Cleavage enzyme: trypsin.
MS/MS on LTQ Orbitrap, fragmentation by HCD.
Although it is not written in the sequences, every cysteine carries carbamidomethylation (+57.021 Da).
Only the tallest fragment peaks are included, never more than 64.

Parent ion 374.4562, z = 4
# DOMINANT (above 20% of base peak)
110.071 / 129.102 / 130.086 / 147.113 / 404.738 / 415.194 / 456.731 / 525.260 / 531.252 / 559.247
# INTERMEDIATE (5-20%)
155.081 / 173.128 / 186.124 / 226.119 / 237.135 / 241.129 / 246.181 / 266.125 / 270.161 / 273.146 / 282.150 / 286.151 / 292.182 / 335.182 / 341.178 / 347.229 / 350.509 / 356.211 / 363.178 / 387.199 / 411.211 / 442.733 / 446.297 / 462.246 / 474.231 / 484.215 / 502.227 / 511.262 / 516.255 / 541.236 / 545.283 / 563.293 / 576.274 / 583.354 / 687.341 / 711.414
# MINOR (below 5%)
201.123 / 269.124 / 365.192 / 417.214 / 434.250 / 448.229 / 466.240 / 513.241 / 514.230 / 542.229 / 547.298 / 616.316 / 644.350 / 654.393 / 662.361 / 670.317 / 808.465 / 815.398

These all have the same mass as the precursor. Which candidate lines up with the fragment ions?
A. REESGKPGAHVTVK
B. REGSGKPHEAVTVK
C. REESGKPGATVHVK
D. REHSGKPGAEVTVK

REESGKPGAHVTVK (A). Per candidate, the matched b and y ions number 21 for A, 8 for B, 17 for C and 8 for D.

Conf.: very high, 99%
Peak annotations: imm(H) (110.071) | y1-H2O (129.102) | y1-NH3 (130.086) | y1 (147.113) | int. PG (155.081) | int. VT-CO (173.128) | int. GK (186.124) | int. VT (201.123) | int. PGA (226.119) | int. HV (237.135) | y2 (246.181) | int. GAH (266.125) | b2-NH3 (269.124) | y8+++ (270.161) | b2 (286.151) | y5++ (292.182) | y3 (347.229) | b10+++ (350.509) | y7++ (356.211) | int. PGAH (363.178) | int. GAHV (365.192) | a3 (387.199) | y8++ (404.738) | b3 (415.194) | b12+++ (417.214) | y4 (446.297) | b9++ (456.731) | int. PGAHV (462.246) | a4 (474.231) | b4-H2O (484.215) | b4 (502.227) | b10-H2O++ (516.255) | b10++ (525.260) | a5 (531.252) | b5-H2O (541.236) | b5 (559.247) | int. PGAHVT (563.293) | y5 (583.354) | b12-H2O++ (616.316) | y6 (654.393) | b6-NH3 (670.317) | b6 (687.341) | y7 (711.414) | y8 (808.465)